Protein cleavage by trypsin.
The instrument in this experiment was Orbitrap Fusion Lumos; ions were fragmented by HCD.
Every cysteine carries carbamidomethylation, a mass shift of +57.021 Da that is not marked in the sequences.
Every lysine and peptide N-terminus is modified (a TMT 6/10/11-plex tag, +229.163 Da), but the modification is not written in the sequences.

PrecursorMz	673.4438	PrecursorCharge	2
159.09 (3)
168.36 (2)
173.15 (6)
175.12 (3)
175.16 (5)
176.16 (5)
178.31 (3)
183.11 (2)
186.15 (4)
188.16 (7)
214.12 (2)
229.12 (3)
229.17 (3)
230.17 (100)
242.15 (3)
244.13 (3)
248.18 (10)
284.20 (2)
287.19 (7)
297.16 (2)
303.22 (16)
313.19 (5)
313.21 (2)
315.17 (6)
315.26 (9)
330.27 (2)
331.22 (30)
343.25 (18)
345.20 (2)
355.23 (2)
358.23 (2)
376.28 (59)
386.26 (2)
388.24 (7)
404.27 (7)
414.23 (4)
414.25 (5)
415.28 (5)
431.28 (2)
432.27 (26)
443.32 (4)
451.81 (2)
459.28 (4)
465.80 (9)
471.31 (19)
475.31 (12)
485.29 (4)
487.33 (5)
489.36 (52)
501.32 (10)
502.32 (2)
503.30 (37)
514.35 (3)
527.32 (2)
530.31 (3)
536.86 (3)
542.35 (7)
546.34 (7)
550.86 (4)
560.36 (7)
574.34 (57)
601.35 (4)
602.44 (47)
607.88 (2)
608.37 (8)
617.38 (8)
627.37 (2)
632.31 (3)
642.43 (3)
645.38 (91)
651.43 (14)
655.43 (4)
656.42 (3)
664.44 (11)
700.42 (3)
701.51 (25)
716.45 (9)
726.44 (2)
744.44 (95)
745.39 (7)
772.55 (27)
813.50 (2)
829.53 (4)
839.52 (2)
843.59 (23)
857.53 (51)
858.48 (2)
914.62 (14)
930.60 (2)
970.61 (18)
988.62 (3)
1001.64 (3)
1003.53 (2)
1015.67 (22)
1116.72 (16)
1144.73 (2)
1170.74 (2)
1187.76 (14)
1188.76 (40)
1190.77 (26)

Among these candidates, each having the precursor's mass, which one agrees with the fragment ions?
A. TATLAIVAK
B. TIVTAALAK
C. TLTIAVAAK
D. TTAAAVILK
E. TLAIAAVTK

Option D.

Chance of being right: 0.99
Fragment matches: 230.17 -> intact tag, 744.44 -> b(6), 645.38 -> b(5), 376.28 -> y(1), 574.34 -> b(4), 489.36 -> y(2), 857.53 -> b(7), 602.44 -> y(3), 503.30 -> b(3), 331.22 -> b(1), 772.55 -> y(5), 432.27 -> b(2), 701.51 -> y(4), 843.59 -> y(6), 1015.67 -> y(8), 970.61 -> b(8), 303.22 -> a(1), 914.62 -> y(7), 475.31 -> a(3), 664.44 -> precursor-H2O++, 716.45 -> a(6), 617.38 -> a(5), 404.27 -> a(2), 546.34 -> a(4), 315.17 -> internal TAAA, 313.19 -> internal AAAV, 414.25 -> b(2)-H2O, 485.29 -> b(3)-H2O, 829.53 -> a(7), 242.15 -> internal AAV, 244.13 -> internal TAA, 726.44 -> b(6)-H2O, 355.23 -> internal AAVI, 284.20 -> internal AVI, 214.12 -> internal AAA, 839.52 -> b(7)-H2O, 627.37 -> b(5)-H2O